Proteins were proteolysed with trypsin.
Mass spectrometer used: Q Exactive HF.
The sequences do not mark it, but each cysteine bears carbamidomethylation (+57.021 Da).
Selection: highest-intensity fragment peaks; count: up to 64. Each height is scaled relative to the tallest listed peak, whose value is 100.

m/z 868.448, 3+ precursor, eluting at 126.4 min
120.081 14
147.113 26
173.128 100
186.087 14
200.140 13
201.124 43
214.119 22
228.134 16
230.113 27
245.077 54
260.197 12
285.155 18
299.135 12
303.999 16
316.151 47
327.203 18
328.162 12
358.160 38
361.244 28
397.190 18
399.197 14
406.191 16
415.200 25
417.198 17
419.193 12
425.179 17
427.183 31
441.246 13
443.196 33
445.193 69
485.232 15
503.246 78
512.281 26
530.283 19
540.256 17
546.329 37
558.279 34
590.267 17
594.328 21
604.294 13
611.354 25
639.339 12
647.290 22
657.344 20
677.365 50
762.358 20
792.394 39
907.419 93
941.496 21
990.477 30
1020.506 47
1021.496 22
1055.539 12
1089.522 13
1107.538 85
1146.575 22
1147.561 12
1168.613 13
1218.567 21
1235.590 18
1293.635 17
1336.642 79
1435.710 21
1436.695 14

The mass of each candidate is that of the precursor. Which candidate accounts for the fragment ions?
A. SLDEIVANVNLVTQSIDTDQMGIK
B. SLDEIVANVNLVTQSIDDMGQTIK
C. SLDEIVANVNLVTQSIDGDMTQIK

B

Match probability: 99%
Ions assigned:
| m/z | ion |
|---|---|
| 147.11 | y1 |
| 173.13 | a2 |
| 186.09 | internal AN |
| 200.14 | internal NL-CO |
| 201.12 | b2 |
| 214.12 | internal NV |
| 228.13 | internal NL |
| 230.11 | internal TQ |
| 245.08 | internal DE |
| 260.20 | y2 |
| 285.16 | internal VAN |
| 316.15 | b3 |
| 327.20 | internal VNL |
| 328.16 | internal NVN |
| 358.16 | internal LDE |
| 361.24 | y3 |
| 399.20 | internal ANVN |
| 417.20 | a4 |
| 427.18 | b4-H2O |
| 441.25 | internal NVNL |
| 445.19 | b4 |
| 530.28 | a5 |
| 546.33 | y5 |
| 558.28 | b5 |
| 639.34 | b6-H2O |
| 657.34 | b6 |
| 677.37 | y6 |
| 792.39 | y7 |
| 907.42 | y8 |
| 941.50 | b9 |
| 1020.51 | y9 |
| 1055.54 | b10 |
| 1089.52 | y10-H2O |
| 1107.54 | y10 |
| 1168.61 | b11 |
| 1218.57 | y11-NH3 |
| 1235.59 | y11 |
| 1336.64 | y12 |
| 1435.71 | y13 |